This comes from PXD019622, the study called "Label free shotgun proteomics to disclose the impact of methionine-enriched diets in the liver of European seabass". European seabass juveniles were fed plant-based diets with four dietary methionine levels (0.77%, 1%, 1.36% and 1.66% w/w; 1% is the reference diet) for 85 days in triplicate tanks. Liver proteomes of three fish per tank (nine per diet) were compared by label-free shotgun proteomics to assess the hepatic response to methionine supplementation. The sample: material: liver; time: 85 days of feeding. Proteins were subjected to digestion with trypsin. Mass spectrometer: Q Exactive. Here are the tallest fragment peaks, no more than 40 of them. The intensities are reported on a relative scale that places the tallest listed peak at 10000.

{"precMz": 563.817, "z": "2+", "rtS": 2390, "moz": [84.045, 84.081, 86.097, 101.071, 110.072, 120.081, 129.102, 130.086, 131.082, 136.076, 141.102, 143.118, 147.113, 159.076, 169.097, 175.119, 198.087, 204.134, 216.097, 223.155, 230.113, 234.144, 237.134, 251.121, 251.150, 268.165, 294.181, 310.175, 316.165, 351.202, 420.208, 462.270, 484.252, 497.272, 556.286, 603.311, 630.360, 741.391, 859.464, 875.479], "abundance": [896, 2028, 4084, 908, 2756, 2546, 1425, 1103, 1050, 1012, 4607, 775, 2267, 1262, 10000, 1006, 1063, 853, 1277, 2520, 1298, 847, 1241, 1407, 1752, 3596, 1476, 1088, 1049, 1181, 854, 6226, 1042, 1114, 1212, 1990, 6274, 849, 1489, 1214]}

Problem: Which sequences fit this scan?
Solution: PAVTQPAPAFK
Est. probability: 99%

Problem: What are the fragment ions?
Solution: 84.05 -> imm. Q-17; 84.08 -> imm. K-17; 101.07 -> imm. Q; 120.08 -> imm. F; 129.10 -> y1-18; 130.09 -> y1-17; 141.10 -> a2; 147.11 -> y1; 169.10 -> b2; 230.11 -> int TQ; 268.17 -> b3; 294.18 -> y2; 316.17 -> int PAF; 351.20 -> b4-18; 462.27 -> y4; 484.25 -> int PAPAF; 497.27 -> b5; 630.36 -> y6; 741.39 -> y7-17; 859.46 -> y8

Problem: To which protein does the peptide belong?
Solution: Thioredoxin-dependent peroxide reductase, mitochondrial (A0A8C4GLM6), residues 51 to 61 (shared; other genes: 2).